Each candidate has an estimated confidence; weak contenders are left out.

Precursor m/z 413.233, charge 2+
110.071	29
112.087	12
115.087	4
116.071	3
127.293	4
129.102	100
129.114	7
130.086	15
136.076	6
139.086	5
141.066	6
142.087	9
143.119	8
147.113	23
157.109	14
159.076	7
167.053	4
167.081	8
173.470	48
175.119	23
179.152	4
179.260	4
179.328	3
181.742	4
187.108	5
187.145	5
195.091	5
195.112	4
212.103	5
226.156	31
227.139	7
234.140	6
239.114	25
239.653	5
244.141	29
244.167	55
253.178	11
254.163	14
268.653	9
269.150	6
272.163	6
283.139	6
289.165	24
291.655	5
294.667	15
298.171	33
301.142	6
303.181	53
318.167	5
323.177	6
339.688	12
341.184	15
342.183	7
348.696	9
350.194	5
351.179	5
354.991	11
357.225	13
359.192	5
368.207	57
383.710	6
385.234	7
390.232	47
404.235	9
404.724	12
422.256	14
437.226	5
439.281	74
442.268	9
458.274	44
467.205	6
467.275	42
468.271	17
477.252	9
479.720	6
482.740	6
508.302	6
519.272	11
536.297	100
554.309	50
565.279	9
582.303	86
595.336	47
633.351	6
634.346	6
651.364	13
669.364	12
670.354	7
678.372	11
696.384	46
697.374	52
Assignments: y1 +K = 147.113 | y2 +P = 244.167 | y3 +S[+27.9949] = 359.192 | y6 +PNV = 669.364 | b2 +RP = 254.163 | b3 +N = 368.207 | b4 +V = 467.275 | b4²⁺ = 234.140 | b5 +S[+27.9949] = 582.303 | b5²⁺ = 291.655 | y1-H2O = 129.102 | y1-NH3 = 130.086 | y2-H2O = 226.156 | y2-NH3 = 227.139 | y3-H2O = 341.184 | b3-H2O = 350.194 | b3-NH3 = 351.179 | b5-NH3 = 565.279 | b5-NH3²⁺ = 283.139 | a1 = 129.114 | a4 = 439.281 | a5 = 554.309 | precursor-H2O²⁺ = 404.235 | precursor-NH3²⁺ = 404.724 | immonium R-NH3 = 112.087
Best candidate: RPNVS[+27.9949]PK 0.90
Mods: formylation on S5
Calculated monoisotopic mass: 824.4505 Da
Bonds covered: 6 of 6
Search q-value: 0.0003
From protein: Cell growth-regulating nucleolar protein (LYAR, Q9NX58)
Position in protein: 87-93
Organism: Homo sapiens
Precursor neutral mass: 824.451 Da

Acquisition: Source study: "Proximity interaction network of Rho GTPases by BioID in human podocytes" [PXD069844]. In terms of species, the sample is from Homo sapiens. Recorded for this sample: material: immortalized podocytes, streptavidin pulldown; treatment: BioID bait Cdc42; genotype: wild type. Proteolysis: trypsin. MS used: Orbitrap Fusion.